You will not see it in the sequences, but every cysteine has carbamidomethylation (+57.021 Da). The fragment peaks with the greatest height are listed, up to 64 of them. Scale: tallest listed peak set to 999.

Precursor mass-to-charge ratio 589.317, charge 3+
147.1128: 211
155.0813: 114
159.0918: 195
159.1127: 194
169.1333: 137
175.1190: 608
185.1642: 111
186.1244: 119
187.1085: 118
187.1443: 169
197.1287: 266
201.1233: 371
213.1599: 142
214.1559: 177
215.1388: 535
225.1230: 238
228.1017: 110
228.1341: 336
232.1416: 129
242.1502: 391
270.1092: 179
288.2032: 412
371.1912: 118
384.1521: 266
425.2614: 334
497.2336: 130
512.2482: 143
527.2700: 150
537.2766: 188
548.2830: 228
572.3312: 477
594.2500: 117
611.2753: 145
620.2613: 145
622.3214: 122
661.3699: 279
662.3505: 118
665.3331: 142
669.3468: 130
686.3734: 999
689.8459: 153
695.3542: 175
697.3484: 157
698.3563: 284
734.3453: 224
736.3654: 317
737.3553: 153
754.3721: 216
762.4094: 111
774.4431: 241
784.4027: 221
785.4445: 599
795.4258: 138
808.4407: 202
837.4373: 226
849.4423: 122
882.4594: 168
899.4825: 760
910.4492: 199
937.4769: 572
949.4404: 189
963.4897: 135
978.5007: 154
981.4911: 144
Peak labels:
  175.1190 y1
  288.2032 y2
  425.2614 y3
  572.3312 y4
  686.3734 y5
  785.4445 y6
  899.4825 y7
  698.3563 y12(2+)
  762.4094 y13(2+)
  754.3721 b7
  981.4911 b9
  669.3468 y5-17
  882.4594 y7-17
  689.8459 y12-17(2+)
  225.1230 b2-18
  622.3214 b6-18
  736.3654 b7-18
  849.4423 b8-18
  963.4897 b9-18
  215.1388 a2
  155.0813 int(PG)
  228.1341 int(NL)
  270.1092 int(PGD)
  384.1521 int(PGDN)
  497.2336 int(PGDNL)
  611.2753 int(PGDNLN)
Sequence: ELKPGDNLNVNFHLR
Reliability: 99%
Modifications: none | Monoisotopic mass: 1764.9271 Da | Bonds covered: 10 of 14 | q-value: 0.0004 | Organism: Rattus norvegicus | Precursor neutral mass: 1764.929 Da | Specificity: one end was not made by the enzyme

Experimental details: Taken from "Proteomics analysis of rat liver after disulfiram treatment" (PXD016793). Taxonomy: Rattus norvegicus. Experimental condition: strain: Sprague-Dawley; material: liver; treatment: none (standard diet alone); dose: 0 mg/kg body weight; medium: standard diet; time: 12 weeks. Proteolytic enzyme: trypsin. MS/MS on Q Exactive, fragmentation by HCD.